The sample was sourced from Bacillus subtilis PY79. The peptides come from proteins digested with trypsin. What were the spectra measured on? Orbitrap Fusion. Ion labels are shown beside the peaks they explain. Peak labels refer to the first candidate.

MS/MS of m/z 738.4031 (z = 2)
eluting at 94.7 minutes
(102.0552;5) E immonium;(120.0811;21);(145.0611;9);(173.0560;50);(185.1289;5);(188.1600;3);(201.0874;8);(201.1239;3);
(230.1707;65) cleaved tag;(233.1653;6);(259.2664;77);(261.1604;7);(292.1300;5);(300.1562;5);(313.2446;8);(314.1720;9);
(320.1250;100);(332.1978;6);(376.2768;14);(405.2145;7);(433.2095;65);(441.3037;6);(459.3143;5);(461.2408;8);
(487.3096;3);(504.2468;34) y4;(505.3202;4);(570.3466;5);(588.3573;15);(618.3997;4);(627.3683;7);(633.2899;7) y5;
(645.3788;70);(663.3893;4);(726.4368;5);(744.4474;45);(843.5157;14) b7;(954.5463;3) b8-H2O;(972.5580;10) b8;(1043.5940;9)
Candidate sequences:
- [TMT6plex]-AASSAILENSQR [60%]
Neutral mass: 1474.792 Da